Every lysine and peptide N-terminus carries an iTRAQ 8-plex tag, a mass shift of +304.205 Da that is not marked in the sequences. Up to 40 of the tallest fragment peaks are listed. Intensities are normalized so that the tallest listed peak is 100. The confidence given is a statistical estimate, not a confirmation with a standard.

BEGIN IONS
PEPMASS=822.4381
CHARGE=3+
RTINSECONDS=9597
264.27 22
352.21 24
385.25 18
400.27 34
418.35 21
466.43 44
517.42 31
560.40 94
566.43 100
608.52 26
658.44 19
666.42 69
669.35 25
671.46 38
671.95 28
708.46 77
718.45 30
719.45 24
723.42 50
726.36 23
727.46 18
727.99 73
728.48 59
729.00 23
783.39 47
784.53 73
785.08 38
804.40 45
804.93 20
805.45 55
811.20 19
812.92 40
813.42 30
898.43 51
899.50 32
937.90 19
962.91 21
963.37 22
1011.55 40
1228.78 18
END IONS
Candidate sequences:
#1 LVPLLDTGDIIIDGGN[Deamidated]SEYR: 85%
Modified residues: deamidation on N16; Mass error: -3.2 ppm; Intensity explained: 33%; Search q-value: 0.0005; Measured neutral mass: 2464.292 Da
Assignments:
- 669.35: y5
- 726.36: y6
- 783.39: y7
- 898.43: y8
- 1011.55: y9
- 813.42: y15++
- 418.35: b1
- 517.42: b2
- 1228.78: b9
- 671.46: b10++
- 727.99: b11++
- 784.53: b12++
- 899.50: y8 M+1

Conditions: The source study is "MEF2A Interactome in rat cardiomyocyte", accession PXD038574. Sample source (organism): Rattus norvegicus. Recorded for this sample: strain: Sprague Dawley; material: primary neonatal cardiomyocytes; treatment: anti-Flag immunoprecipitation; medium: DMEM/F12 with 10% fetal bovine serum; mixed conditions: 3 Flag-MEF2A transfected and 3 non-transfected control IPs. The sample was digested using trypsin. The measurements used Orbitrap Fusion as the mass spectrometer and CID for fragmentation. Low-resolution MS/MS; allow 0.5 m/z on fragment masses.